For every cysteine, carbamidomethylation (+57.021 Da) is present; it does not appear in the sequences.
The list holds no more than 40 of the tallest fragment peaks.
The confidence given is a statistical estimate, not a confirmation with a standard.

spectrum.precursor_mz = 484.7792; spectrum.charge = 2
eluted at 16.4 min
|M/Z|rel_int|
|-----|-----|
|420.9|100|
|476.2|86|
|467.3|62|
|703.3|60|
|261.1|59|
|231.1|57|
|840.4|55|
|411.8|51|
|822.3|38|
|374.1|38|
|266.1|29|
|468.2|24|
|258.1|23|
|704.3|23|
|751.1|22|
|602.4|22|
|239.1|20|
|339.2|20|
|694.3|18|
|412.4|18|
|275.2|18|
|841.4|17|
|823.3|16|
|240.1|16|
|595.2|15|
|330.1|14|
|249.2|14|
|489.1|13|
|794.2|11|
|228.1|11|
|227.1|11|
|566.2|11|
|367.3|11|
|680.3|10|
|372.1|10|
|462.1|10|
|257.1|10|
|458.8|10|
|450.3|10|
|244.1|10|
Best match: KHTIDVQK (99%)
Modified residues: none
Elemental formula: C42H73N13O13
Monoisotopic mass: 967.5451 Da
Matched intensity: 56%
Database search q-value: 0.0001
Order not shown by the fragments: none
Assignments: 275.2 -> y2; 374.1 -> y3; 489.1 -> y4; 602.4 -> y5; 703.3 -> y6; 840.4 -> y7; 420.9 -> y7++; 266.1 -> b2; 367.3 -> b3; 595.2 -> b5; 694.3 -> b6; 822.3 -> b7; 257.1 -> y2-H2O; 258.1 -> y2-NH3; 249.2 -> b2-NH3; 462.1 -> b4-H2O; 339.2 -> a3; 411.8 -> b7++ or y7-H2O++; 704.3 -> y6 M+1; 823.3 -> b7 M+1; 841.4 -> y7 M+1

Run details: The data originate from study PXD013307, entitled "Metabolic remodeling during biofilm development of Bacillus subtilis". Sample species: Bacillus subtilis subsp. subtilis NCIB 3610 = ATCC 6051 = DSM 10. Sample conditions: strain: NCIB 3610; material: pellicle biofilm cells; time: 28 h. Cleavage enzyme: trypsin. Fragmented by HCD. The fragment scans are low resolution (about ±0.5 m/z).